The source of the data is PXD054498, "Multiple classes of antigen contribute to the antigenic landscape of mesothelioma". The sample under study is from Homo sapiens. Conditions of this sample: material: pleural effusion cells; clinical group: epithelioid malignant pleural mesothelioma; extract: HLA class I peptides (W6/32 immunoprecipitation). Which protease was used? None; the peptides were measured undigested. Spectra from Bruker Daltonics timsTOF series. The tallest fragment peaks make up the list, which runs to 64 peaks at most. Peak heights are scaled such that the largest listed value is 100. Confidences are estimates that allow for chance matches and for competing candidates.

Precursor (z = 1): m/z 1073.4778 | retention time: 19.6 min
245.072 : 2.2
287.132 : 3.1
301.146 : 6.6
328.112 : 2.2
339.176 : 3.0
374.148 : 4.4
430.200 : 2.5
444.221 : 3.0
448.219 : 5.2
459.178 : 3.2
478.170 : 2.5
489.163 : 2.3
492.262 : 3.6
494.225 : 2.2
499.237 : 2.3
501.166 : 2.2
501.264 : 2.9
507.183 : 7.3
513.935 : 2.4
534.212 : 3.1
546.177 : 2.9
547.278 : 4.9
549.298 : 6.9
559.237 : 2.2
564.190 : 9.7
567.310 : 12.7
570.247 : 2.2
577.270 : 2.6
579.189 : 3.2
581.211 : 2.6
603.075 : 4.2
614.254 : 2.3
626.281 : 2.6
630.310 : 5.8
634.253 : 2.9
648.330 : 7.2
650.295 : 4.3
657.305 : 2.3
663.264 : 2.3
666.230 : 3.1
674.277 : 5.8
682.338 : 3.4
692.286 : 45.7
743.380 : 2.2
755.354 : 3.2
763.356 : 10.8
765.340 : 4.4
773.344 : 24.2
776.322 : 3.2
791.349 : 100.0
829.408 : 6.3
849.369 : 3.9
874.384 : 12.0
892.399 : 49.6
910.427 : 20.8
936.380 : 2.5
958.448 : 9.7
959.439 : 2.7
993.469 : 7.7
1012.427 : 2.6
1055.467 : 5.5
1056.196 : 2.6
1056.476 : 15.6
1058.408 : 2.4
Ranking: {"DEFDGKVTY": "99%"}
Elemental formula: C48H68N10O18
Error: -0.7 ppm
Share of listed intensity explained: 64%
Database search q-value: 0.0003
Species: Homo sapiens
Observed mass: 1072.471 Da
Order not shown by the fragments: none
Interpreted peaks: 301.146 internal-DGK; 448.219 internal-FDGK; 489.163 b(4)-H2O; 546.177 b(5)-H2O; 549.298 y(5)-H2O; 564.190 b(5); 567.310 y(5); 674.277 b(6)-H2O; 682.338 y(6); 692.286 b(6); 763.356 a(7); 773.344 b(7)-H2O; 791.349 b(7); 829.408 y(7); 874.384 b(8)-H2O; 892.399 b(8); 958.448 y(8); 959.439 y(8) 13C; 1055.467 parent-H2O